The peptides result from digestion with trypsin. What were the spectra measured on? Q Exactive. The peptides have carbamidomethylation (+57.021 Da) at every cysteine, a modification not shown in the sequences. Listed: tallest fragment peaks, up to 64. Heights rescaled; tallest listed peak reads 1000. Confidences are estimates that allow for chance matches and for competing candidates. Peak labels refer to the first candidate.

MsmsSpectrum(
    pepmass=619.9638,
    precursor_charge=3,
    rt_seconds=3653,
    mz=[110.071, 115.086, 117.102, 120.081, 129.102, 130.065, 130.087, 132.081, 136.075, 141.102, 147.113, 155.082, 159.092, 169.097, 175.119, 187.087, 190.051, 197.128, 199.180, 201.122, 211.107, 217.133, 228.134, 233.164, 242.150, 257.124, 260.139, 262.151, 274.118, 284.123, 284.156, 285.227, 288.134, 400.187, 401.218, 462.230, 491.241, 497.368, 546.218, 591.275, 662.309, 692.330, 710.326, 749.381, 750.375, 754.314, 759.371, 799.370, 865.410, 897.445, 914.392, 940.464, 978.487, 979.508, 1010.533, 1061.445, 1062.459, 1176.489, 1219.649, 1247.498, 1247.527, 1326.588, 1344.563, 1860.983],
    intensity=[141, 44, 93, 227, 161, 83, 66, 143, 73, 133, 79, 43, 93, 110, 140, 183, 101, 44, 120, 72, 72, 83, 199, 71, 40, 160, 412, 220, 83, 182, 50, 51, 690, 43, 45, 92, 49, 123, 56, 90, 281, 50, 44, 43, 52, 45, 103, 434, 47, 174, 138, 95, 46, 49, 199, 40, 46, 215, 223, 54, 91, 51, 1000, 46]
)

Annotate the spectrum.
imm H = 110.071, imm F = 120.081, int PA-CO = 141.102, imm W = 159.092, int PA = 169.097, y1 = 175.119, a2 = 260.139, y2 = 262.151, int PAD = 284.123, b2 = 288.134, y7^2+ = 400.187, b3 = 401.218, y4 = 462.230, int PADFD = 546.218, y5 = 591.275, y6 = 662.309, y7 = 799.370, y8 = 914.392, y10 = 1176.489, y11 = 1247.527

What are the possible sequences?
* TWIIPADFDHAEAESR [99%]

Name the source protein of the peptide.
Reticulocalbin-3 (411647, A0A7M7R8D8), residues 265 to 280.